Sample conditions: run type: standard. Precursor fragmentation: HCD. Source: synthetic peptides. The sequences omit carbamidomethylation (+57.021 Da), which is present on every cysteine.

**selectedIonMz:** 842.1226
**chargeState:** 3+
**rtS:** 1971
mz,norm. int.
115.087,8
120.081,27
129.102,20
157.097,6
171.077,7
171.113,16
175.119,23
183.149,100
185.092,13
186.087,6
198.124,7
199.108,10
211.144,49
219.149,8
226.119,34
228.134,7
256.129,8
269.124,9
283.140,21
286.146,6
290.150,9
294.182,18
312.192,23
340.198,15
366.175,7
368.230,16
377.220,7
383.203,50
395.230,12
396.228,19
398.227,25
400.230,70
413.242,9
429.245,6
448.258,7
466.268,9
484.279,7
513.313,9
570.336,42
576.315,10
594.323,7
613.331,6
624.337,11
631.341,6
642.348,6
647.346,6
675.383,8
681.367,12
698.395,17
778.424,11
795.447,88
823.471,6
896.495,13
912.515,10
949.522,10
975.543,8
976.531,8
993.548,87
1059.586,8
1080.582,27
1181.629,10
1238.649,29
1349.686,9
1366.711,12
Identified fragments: y1 (175.12), y3 (400.23), y4 (513.31), y5 (570.34), y6 (698.40), y7 (795.45), y7^2 (398.23), y8 (896.50), y9 (993.55), y10 (1080.58), y11 (1181.63), y12 (1238.65), y13 (1366.71), b2 (211.14), b3 (312.19), b4 (413.24), b5 (484.28), b7 (642.35), b10 (912.52), b11 (1059.59), y3-NH3 (383.20), y6-NH3 (681.37), y7-NH3 (778.42), y9-H2O (975.54), y9-NH3 (976.53), y13-NH3 (1349.69), b3-H2O (294.18), b4-H2O (395.23), b5-H2O (466.27), b7-H2O (624.34), b9-H2O (823.47), a2 (183.15), internal SP-CO (157.10), internal GL (171.11), internal SP (185.09), internal QG (186.09), internal PQ-CO (198.12), internal PT (199.11), internal PQ (226.12), internal VQ (228.13), internal PQG (283.14), internal AAF (290.15), internal PQGL (396.23), internal PTPQGL (594.32), F immonium (120.08)
Peptide: PLTTAGTKAAFVQGTSPTPQGLPQR
Confidence in the match: near certain, 99%
Runners-up: none found
Mods: none
Chemical formula: C111H182N32O35
Calculated monoisotopic mass: 2523.3445 Da
Mass error: +0.6 ppm
Cleavages seen: 19 of 24
Neutral mass: 2523.346 Da